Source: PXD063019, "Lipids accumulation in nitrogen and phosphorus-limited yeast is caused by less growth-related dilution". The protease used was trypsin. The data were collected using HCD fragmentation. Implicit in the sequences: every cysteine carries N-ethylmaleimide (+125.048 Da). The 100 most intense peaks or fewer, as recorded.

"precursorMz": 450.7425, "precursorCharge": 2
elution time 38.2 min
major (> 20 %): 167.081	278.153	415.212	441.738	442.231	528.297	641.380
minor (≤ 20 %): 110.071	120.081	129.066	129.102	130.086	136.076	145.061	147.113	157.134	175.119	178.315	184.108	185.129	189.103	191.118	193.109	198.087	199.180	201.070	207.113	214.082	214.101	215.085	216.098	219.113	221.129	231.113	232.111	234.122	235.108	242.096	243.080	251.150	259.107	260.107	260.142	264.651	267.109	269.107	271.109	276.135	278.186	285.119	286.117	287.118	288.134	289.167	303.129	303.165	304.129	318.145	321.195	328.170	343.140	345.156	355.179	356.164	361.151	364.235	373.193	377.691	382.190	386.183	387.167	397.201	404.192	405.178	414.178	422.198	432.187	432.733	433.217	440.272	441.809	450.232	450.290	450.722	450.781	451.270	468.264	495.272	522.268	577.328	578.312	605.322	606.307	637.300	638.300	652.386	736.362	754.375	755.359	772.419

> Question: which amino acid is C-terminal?
K, that is, lysine.

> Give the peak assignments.
147.113 (y1); 278.153 (y2); 415.212 (y3); 528.297 (y4); 264.651 (y4++); 641.380 (y5); 321.195 (y5++); 772.419 (y6); 260.107 (b2); 373.193 (b3); 754.375 (b6); 377.691 (b6++); 129.102 (y1-H2O); 130.086 (y1-NH3); 260.142 (y2-H2O); 397.201 (y3-H2O); 242.096 (b2-H2O); 243.080 (b2-NH3); 355.179 (b3-H2O); 356.164 (b3-NH3); 468.264 (b4-H2O); 605.322 (b5-H2O); 606.307 (b5-NH3); 303.165 (b5-H2O++); 736.362 (b6-H2O); 232.111 (a2); 441.738 (prec-H2O++); 442.231 (prec-NH3++); 251.150 (int LH); 269.107 (int HM); 364.235 (int ILH); 382.190 (int LHM); 495.272 (int MILH); 110.071 (imm(H))

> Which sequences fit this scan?
1. QMILHMK (confident)

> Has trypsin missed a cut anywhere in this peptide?
Count: 0.

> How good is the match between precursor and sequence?
Compared with the calculated m/z (450.7433), the error amounts to -1.9 ppm.

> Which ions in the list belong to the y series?
y1, y2, y3, y4, y5 and y6.